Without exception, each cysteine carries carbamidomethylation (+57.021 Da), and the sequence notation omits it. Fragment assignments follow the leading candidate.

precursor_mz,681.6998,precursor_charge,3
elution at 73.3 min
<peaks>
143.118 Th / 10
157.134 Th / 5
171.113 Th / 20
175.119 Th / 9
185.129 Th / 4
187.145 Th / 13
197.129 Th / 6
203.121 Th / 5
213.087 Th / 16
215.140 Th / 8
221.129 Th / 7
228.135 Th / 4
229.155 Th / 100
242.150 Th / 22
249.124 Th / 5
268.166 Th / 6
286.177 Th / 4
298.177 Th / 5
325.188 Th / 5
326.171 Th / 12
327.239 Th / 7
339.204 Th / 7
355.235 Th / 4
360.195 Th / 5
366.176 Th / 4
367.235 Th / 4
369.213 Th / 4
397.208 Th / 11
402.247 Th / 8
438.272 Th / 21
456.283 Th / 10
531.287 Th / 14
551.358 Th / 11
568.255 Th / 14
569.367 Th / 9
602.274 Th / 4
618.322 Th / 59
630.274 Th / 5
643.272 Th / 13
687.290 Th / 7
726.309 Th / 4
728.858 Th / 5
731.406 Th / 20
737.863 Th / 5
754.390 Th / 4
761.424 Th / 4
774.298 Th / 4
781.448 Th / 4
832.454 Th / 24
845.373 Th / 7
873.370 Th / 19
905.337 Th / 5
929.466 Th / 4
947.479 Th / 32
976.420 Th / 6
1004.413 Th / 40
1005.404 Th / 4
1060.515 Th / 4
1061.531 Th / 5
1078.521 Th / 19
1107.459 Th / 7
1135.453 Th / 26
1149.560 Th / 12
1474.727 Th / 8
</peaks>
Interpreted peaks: y1 +R (175.119), y3 +NI (402.247), y4 +E (531.287), y5 +S (618.322), y6 +I (731.406), y7 +T (832.454), y8 +D (947.479), y9 +M (1078.521), y10 +A (1149.560), y13 +PDI (1474.727), y13++ (737.863), b2 +VA (171.113), b3 +A (242.150), b4 +I (355.235), b5 +T (456.283), b6 +I (569.367), b8 +PD (781.448), y8-H2O (929.466), y9-H2O (1060.515), y13-H2O++ (728.858), b5-H2O (438.272), b6-H2O (551.358), a2 (143.118), a4 (327.239), AI-CO internal (157.134), AI internal (185.129), IT-CO internal (187.145), IT-H2O internal (197.129), PD internal (213.087), IT internal (215.140), NI internal (228.135), AIT-H2O internal (268.166), AIT internal (286.177), IPD internal (326.171), PDIA internal (397.208), PDIAMD internal (643.272), y9-H2O 13C (1061.531)
Candidates, best first:
* VAAITIPDIAMDTISENIR (confident, 99%)
Mods: none
Molecular formula: C88H151N23O30S
Monoisotopic mass: 2042.0718 Da
Mass error: +2.8 ppm
Intensity explained: 59%
Protein's organism: Photorhabdus laumondii
Precursor neutral mass: 2042.078 Da
Termini: one end was not made by the enzyme
Order not shown by the fragments: V1-A2, P7-D8, N17-I18

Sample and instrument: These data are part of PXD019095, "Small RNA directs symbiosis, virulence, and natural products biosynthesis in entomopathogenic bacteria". The sample analysed here came from Photorhabdus laumondii. Cell pellets lysed in deoxycholate buffer, reduced with TCEP, alkylated with chloroacetamide, trypsin digested, desalted on C18 spin columns; nanoLC C18 30 min gradient on Q Exactive Plus, label-free quantification. Digestion of the proteins employed trypsin.